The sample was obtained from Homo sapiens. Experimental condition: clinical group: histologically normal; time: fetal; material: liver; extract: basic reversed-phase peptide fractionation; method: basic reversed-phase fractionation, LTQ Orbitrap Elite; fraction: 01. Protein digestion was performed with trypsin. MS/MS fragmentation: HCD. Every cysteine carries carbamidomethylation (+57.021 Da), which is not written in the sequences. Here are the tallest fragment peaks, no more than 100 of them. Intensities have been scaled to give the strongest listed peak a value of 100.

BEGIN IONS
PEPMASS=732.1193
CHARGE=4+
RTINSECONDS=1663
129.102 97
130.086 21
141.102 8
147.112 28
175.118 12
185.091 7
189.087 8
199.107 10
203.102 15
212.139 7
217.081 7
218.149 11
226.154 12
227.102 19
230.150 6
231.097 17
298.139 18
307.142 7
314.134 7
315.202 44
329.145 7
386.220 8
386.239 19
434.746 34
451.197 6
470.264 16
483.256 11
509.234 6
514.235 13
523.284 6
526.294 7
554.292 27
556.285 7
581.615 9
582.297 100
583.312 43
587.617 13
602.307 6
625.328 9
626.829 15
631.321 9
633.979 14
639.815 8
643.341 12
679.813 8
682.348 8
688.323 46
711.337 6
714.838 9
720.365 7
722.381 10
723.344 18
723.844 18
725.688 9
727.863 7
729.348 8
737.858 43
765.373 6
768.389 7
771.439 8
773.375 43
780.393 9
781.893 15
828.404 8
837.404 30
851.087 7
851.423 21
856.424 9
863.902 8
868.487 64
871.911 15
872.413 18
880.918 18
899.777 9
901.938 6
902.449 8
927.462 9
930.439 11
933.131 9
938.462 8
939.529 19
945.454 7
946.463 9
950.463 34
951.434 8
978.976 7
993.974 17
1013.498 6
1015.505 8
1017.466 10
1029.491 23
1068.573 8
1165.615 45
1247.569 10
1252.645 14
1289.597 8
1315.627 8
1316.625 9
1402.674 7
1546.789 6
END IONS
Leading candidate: KTESASVQ[Deamidated]GRNTDVAQSPEAPKQEAPAK - possible or KTESASVQGRN[Deamidated]TDVAQSPEAPKQEAPAK - possible
These differ only in where the modification sits.
Source protein: Ribosome-binding protein 1 (RRBP1, Q9P2E9) | Location: 599-626
Interpreted peaks under the best match: 129.10 is y1-H2O+ | 130.09 is y1-NH3+ | 147.11 is y1+ | 185.09 is int(SP) | 189.09 is int(ES-CO) | 199.11 is int(PE-CO) | 203.10 is int(TE-CO) | 212.14 is b2-H2O+ | 217.08 is int(ES) | 218.15 is y2+ | 226.15 is int(PK) | 227.10 is int(PE) | 230.15 is b2+ | 231.10 is int(TE) | 298.14 is int(PEA) | 314.13 is int(SPE) | 315.20 is y3+ | 329.15 is int(QEA) | 386.22 is y7++ | 386.24 is y4+ | 434.75 is y8++ | 470.26 is y9++ | 483.26 is int(PKQE) | 523.28 is int(PEAPK) | 554.29 is int(PKQEA) | 583.31 is y11++ | 587.62 is b17+++ | 625.33 is y6-H2O+ | 626.83 is y12++ | 643.34 is y6+ | 679.81 is b13-NH3++ | 682.35 is y13-NH3++ | 688.32 is b13++ | 727.86 is precursor-NH3++++ | 729.35 is b14-NH3++ | 737.86 is b14++ | 771.44 is y7+ | 773.38 is b15++ | 828.40 is b16-H2O++ | 837.40 is b16++ | 856.42 is y25+++ | 868.49 is y8+ | 871.91 is b17-H2O++ | 872.41 is b17-H2O++ isotope | 880.92 is b17++ | 933.13 is y27+++ | 939.53 is y9+ | 993.97 is b19++ | 1029.49 is b20++ | 1068.57 is y10+ | 1165.62 is y11+ | 1252.65 is y12+